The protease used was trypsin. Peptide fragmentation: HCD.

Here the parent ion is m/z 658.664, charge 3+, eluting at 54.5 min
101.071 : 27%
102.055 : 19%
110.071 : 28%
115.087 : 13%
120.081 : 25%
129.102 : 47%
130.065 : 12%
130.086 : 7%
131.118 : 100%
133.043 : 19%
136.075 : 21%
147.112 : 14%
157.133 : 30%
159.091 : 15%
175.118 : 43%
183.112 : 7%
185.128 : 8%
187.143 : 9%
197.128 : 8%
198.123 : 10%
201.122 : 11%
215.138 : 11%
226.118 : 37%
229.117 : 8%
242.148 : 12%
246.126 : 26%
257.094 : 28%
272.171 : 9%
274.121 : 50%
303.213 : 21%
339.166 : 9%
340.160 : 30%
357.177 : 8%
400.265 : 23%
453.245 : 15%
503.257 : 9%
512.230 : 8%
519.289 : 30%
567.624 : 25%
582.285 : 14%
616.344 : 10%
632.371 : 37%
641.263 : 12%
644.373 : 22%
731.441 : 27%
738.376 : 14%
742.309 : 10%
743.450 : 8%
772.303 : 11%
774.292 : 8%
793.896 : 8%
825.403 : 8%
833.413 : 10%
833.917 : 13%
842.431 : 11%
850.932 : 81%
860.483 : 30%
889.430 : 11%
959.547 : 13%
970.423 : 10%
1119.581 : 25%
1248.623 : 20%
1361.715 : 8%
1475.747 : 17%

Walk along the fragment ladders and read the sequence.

The precursor, m/z 658.664 with charge state 3+, has neutral mass 1972.970 Da.

The y series is read from the C-terminus and starts from water plus a proton (19.018):
y1 175.118: +156.100 = R
y2 303.213: +128.095 = K
y4 519.289: +216.076 = perhaps D + T, or E + S (order unknown)
y5 632.371: +113.082 = L/I
y6 731.441: +99.070 = V
y7 860.483: +129.042 = E
y8 959.547: +99.064 = V
y9 1119.581: +160.034 = C(+57.02)
y10 1248.623: +129.042 = E
y11 1361.715: +113.092 = L/I
y12 1475.747: +114.032 = N
MH+ - last y ion: 498.23 = a gap, not read here

Putting the steps together: (498.23 Da)NLEC[+57.0215]VEVL(216.076 Da)KR. This is not a full sequence. Mass does not tell L from I, so L stands for either.

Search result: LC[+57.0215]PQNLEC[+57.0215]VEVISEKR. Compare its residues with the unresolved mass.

LC[+57.0215]PQ accounts for the 498.23 gap (calc. 498.226).
SE accounts for the 216.076 gap (calc. 216.075).
Whole peptide: calculated 1972.971 Da, measured 1972.970.

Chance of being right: 99%
Peaks accounted for:
mz,ion
175.12,y1 +R
303.21,y2 +K
519.29,y4 +SE
632.37,y5 +I
731.44,y6 +V
860.48,y7 +E
959.55,y8 +V
1119.58,y9 +C[+57.0215]
1248.62,y10 +E
1361.72,y11 +L
1475.75,y12 +N
738.38,y12++
850.93,y14++ +PQ
567.62,y14+++
274.12,b2 +LC[+57.0215]
793.90,y13-NH3++
246.13,a2
339.17,int NLE-H2O
340.16,int PQN
357.18,int NLE
453.25,int PQNL
582.29,int PQNLE
101.07,imm Q
102.06,imm E
133.04,imm C(cam)